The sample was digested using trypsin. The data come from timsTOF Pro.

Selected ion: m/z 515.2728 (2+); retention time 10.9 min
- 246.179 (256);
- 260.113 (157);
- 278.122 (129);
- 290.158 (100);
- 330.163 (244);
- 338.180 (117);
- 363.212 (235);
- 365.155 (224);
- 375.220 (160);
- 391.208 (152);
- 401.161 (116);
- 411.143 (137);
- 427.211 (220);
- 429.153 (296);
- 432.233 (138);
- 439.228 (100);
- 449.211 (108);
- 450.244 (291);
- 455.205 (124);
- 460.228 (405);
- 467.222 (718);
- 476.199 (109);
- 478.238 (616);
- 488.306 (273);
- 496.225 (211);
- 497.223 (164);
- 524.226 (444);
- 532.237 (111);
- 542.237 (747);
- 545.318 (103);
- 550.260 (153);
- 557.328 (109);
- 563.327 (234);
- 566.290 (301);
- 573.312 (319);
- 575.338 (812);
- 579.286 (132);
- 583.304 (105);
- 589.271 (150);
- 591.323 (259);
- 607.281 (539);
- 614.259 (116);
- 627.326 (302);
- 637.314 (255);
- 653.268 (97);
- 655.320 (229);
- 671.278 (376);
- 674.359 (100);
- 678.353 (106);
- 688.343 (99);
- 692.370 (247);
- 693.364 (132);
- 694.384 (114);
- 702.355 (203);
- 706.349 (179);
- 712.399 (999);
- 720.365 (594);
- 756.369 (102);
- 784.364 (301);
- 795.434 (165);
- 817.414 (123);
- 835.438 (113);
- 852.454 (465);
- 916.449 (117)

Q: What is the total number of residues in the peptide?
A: Number of residues: 9.

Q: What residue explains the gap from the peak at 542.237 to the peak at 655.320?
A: The observed gap, 113.083, agrees with the residue mass of leucine or isoleucine (L/I), 113.084.

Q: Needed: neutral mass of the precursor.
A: Evaluating 2 × (m/z − 1.00728) gives 1028.531 Da.

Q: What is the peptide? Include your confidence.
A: LGM(ox)HSIEVK [0.99]

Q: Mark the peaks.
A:
y6	712.399
y5	575.338
b5	542.237
int. HSIE	467.222
b5-CH4SO	478.238
b7-CH4SO	720.365
y8-CH4SO	852.454
b5-H2O	524.226
a6	627.326
b7	784.364
int. GM(ox)HS	429.153
y4	488.306
b6-CH4SO	591.323
y2	246.179
b6-H2O	637.314
int. SIE	330.163
b6	655.320
a4	427.211
y7-CH4SO	795.434
y3	375.220
b4-CH4SO	391.208
b4	455.205
y8	916.449
int. HSI	338.180
y6-H2O	694.384
y5-H2O	557.328
a7	756.369

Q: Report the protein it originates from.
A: Complement C3 (LOC106595495, A0A1S3QRL5, Salmo salar), residues 909 to 917 (not unique: other genes encoding it, 6).

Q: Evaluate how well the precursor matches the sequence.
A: theoretical_mz=515.2735; error=-1.4 ppm.